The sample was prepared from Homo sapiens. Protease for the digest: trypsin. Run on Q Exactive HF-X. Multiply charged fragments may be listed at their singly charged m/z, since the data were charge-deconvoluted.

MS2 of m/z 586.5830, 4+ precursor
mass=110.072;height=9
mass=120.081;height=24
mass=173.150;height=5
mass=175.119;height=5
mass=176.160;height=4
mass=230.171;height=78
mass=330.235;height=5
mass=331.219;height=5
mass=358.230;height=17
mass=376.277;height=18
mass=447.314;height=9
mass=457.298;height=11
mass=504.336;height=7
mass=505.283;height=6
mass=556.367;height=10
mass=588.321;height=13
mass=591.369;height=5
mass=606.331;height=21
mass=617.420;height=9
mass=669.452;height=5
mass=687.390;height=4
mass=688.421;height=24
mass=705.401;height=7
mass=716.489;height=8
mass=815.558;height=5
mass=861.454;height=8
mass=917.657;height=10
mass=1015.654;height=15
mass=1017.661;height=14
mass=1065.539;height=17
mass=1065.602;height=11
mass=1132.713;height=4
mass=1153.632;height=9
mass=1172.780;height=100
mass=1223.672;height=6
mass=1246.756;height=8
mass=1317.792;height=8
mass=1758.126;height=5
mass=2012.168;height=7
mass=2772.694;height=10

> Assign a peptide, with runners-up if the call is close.
[TMT6plex]-SSTTVSSFANSK[TMT6plex]PGSAK[TMT6plex], 0.99

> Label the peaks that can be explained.
376.277 → y1
447.314 → y2
591.369 → y4
688.421 → y5
1132.713 → y7
1246.756 → y8
1317.792 → y9
505.283 → b3
606.331 → b4
705.401 → b5
588.321 → b4-H2O
687.390 → b5-H2O
861.454 → b7-H2O
120.081 → F immonium
230.171 → tag ion

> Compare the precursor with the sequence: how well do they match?
That is an error of -0.9 ppm, since the calculated m/z is 586.5835.